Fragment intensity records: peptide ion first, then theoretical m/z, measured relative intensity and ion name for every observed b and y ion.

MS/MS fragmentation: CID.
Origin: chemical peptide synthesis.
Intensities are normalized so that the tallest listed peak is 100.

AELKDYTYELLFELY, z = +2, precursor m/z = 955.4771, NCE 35
295.165 / 7 (y2) | 314.171 / 1 (b3) | 424.208 / 9 (y3) | 442.266 / 3 (b4) | 557.293 / 5 (b5) | 571.276 / 16 (y4) |
613.801 / 4 (b10++) | 670.343 / 24 (b11++) | 684.360 / 11 (y5) | 720.356 / 13 (b6) | 743.877 / 24 (b12++) | 797.444 / 11 (y6) |
798.895 / 11 (y12++) | 808.398 / 100 (b13++) | 821.404 / 23 (b7) | 855.437 / 2 (y13++) | 864.940 / 61 (b14++) | 919.959 / 3 (y14++) |
926.487 / 12 (y7) | 984.467 / 22 (b8) | 1089.550 / 6 (y8) | 1113.510 / 20 (b9) | 1190.598 / 3 (y9) | 1226.594 / 25 (b10) |
1339.678 / 33 (b11) | 1486.746 / 14 (b12) | 1615.789 / 6 (b13)

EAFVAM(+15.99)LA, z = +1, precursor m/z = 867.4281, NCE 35
350.174 / 3 (y3) | 421.212 / 7 (y4) | 447.224 / 1 (b4) | 518.261 / 6 (b5) | 520.280 / 5 (y5) | 665.296 / 34 (b6) |
667.348 / 13 (y6) | 778.380 / 100 (b7)

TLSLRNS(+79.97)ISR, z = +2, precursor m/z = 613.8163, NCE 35
175.119 / 3 (y1) | 215.139 / 2 (b2) | 262.151 / 7 (y2) | 343.203 / 2 (b6++) | 375.235 / 19 (y3) | 406.692 / 2 (y6++) |
415.255 / 2 (b4) | 426.702 / 100 (b7++) | 463.234 / 2 (y7++) | 483.244 / 2 (b8++) | 506.750 / 22 (y8++) | 526.760 / 2 (b9++) |
542.233 / 18 (y4) | 563.292 / 3 (y9++) | 571.356 / 16 (b5) | 656.276 / 3 (y5) | 685.399 / 4 (b6) | 812.377 / 4 (y6) |
852.398 / 2 (b7) | 925.461 / 2 (y7) | 1012.494 / 4 (y8) | 1052.514 / 2 (b9)

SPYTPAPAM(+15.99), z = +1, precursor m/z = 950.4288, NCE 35
334.143 / 45 (y3) | 405.180 / 4 (y4) | 449.203 / 7 (b4) | 502.233 / 100 (y5) | 546.256 / 1 (b5) | 603.281 / 23 (y6) |
617.293 / 52 (b6) | 714.346 / 2 (b7) | 766.344 / 11 (y7) | 785.383 / 51 (b8) | 863.397 / 2 (y8)

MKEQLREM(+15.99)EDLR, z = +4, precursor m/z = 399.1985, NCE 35
175.119 / 3 (y1) | 259.126 / 1 (b4++) | 260.143 / 3 (b2) | 288.203 / 34 (y2) | 315.668 / 1 (b5++) | 354.841 / 6 (b8+++) |
359.850 / 2 (y8+++) | 393.718 / 3 (b6++) | 403.230 / 2 (y3) | 404.679 / 1 (y6++) | 436.197 / 20 (b10+++) | 458.239 / 2 (b7++) |
473.892 / 2 (b11+++) | 482.729 / 26 (y7++) | 488.249 / 100 (y11+++) | 517.244 / 1 (b4) | 531.757 / 6 (b8++) | 532.273 / 5 (y4) |
539.271 / 4 (y8++) | 596.278 / 5 (b9++) | 653.792 / 2 (b10++) | 667.822 / 2 (y10++)

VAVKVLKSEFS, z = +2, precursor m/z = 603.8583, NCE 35
249.176 / 2 (b5++) | 253.118 / 24 (y2) | 270.181 / 11 (b3) | 299.148 / 2 (y5++) | 369.765 / 2 (b7++) | 382.161 / 4 (y3) |
398.276 / 43 (b4) | 469.193 / 41 (y4) | 477.803 / 15 (b9++) | 497.345 / 50 (b5) | 518.805 / 69 (y9++) | 551.337 / 41 (b10++) |
554.324 / 28 (y10++) | 597.288 / 31 (y5) | 610.429 / 57 (b6) | 710.372 / 72 (y6) | 738.524 / 20 (b7) | 809.440 / 100 (y7) |
825.556 / 9 (b8) | 937.535 / 46 (y8) | 954.598 / 22 (b9) | 1036.604 / 11 (y9)

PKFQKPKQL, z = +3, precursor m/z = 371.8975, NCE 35
132.102 / 17 (y1) | 226.155 / 41 (b2) | 243.158 / 34 (y4++) | 251.145 / 2 (b4++) | 260.160 / 10 (y2) | 307.205 / 44 (y5++) |
315.192 / 78 (b5++) | 363.719 / 17 (b6++) | 388.255 / 7 (y3) | 427.766 / 66 (b7++) | 444.769 / 90 (y7++) | 485.308 / 98 (y4) |
491.795 / 68 (b8++) | 501.282 / 100 (b4) | 508.816 / 54 (y8++) | 613.403 / 7 (y5) | 629.377 / 17 (b5)

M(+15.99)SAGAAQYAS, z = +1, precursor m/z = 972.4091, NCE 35
340.150 / 1 (y3) | 363.133 / 5 (b4) | 434.170 / 4 (b5) | 468.209 / 9 (y4) | 505.208 / 7 (b6) | 539.246 / 5 (y5) |
633.266 / 32 (b7) | 667.305 / 12 (y7) | 738.342 / 15 (y8) | 796.329 / 64 (b8) | 825.374 / 5 (y9) | 867.367 / 100 (b9)

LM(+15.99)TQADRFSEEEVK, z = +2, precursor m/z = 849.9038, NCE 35
504.266 / 60 (y4) | 676.297 / 20 (b6) | 720.341 / 60 (y6) | 727.317 / 60 (b12++) | 776.851 / 20 (b13++) | 832.398 / 100 (b7) |
1023.511 / 80 (y8) | 1195.541 / 60 (b10) | 1324.584 / 40 (b11) | 1453.626 / 100 (b12) | 1552.695 / 40 (b13)

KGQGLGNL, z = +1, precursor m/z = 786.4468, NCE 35
246.145 / 3 (y2) | 303.166 / 6 (y3) | 314.182 / 11 (b3) | 371.204 / 13 (b4) | 416.250 / 11 (y4) | 473.272 / 36 (y5) |
484.288 / 96 (b5) | 541.309 / 41 (b6) | 601.330 / 31 (y6) | 655.352 / 100 (b7) | 658.352 / 82 (y7)

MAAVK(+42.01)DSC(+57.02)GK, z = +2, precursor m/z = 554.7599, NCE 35
203.085 / 13 (b2) | 204.134 / 4 (y2) | 274.122 / 40 (b3) | 364.165 / 7 (y3) | 368.668 / 3 (y6++) | 373.190 / 21 (b4) |
418.203 / 10 (y7++) | 451.197 / 15 (y4) | 453.196 / 2 (b8++) | 453.721 / 57 (y8++) | 481.707 / 2 (b9++) | 489.240 / 14 (y9++) |
543.296 / 25 (b5) | 566.224 / 42 (y5) | 658.323 / 10 (b6) | 736.329 / 100 (y6) | 745.355 / 4 (b7) | 835.398 / 40 (y7) |
905.386 / 5 (b8) | 906.435 / 52 (y8) | 962.407 / 7 (b9) | 977.472 / 9 (y9)

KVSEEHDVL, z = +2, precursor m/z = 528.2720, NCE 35
228.171 / 2 (b2) | 231.170 / 15 (y2) | 346.197 / 2 (y3) | 355.677 / 3 (b6++) | 413.190 / 83 (b7++) | 444.245 / 4 (b4) |
462.725 / 100 (b8++) | 464.225 / 2 (y8++) | 483.256 / 6 (y4) | 573.288 / 4 (b5) | 612.299 / 4 (y5) | 710.347 / 10 (b6) |
741.341 / 2 (y6) | 825.374 / 22 (b7) | 828.373 / 16 (y7) | 924.442 / 3 (b8) | 927.442 / 11 (y8)

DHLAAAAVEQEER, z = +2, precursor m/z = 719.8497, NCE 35
253.093 / 39 (b2) | 304.162 / 9 (y2) | 366.177 / 62 (b3) | 430.709 / 1 (y7++) | 433.204 / 9 (y3) | 437.214 / 35 (b4) |
466.228 / 1 (y8++) | 503.751 / 1 (b10++) | 508.251 / 52 (b5) | 561.263 / 27 (y4) | 568.273 / 4 (b11++) | 579.289 / 58 (b6) |
593.807 / 2 (y11++) | 632.794 / 10 (b12++) | 650.326 / 58 (b7) | 662.336 / 31 (y12++) | 690.305 / 64 (y5) | 749.394 / 41 (b8) |
789.374 / 62 (y6) | 860.411 / 96 (y7) | 878.437 / 18 (b9) | 931.448 / 89 (y8) | 1002.485 / 88 (y9) | 1006.495 / 6 (b10) |
1073.522 / 100 (y10) | 1135.538 / 11 (b11) | 1186.606 / 59 (y11) | 1264.580 / 10 (b12)